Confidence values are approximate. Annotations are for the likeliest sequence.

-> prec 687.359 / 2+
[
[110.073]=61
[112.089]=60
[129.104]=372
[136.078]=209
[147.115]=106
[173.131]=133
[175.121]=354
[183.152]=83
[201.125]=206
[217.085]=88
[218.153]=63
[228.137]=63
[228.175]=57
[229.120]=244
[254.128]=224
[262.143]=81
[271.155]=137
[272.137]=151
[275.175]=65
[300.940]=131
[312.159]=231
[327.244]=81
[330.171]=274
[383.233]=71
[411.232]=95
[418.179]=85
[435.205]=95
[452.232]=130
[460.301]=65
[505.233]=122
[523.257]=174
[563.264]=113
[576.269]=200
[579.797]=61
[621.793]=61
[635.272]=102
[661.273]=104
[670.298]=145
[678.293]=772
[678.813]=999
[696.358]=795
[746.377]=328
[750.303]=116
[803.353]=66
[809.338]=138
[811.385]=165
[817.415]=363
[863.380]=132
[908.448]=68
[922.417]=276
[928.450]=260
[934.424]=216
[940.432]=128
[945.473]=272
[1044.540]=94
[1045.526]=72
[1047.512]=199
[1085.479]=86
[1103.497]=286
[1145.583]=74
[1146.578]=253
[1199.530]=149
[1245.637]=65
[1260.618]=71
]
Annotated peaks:
147.12 → y1 +K
262.14 → y2 +D
505.23 → y5 +GAD
576.27 → y6 +A
746.38 → y8 +GL
817.42 → y9 +A
945.47 → y10 +Q
1044.54 → y11 +V
1145.58 → y12 +T
1260.62 → y13 +D
229.12 → b2 +ID
330.17 → b3 +T
129.10 → y1-H2O
928.45 → y10-NH3
312.16 → b3-H2O
411.23 → b4-H2O
201.13 → a2
Likeliest peptide: IDTVQAGLAGADDK - confident
Mods: none | Monoisotopic mass: 1372.6834 Da | Share of listed intensity explained: 29% | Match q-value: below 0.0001 | Precursor neutral mass: 1372.703 Da
Probable co-eluting peptide: KVVLAIDSDEER (2+, m/z 687.38): y1 175.12, b2 228.18, b3 327.24, y5 635.27, y6 750.30, y7 863.38, y8 934.42, y9 1047.51, y10 1146.58

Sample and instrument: Recorded for this sample: material: bacterial cells; medium: meat simulation medium; time: exponential growth phase. The digesting enzyme was trypsin. Instrument and fragmentation method: Q Exactive HF-X, HCD.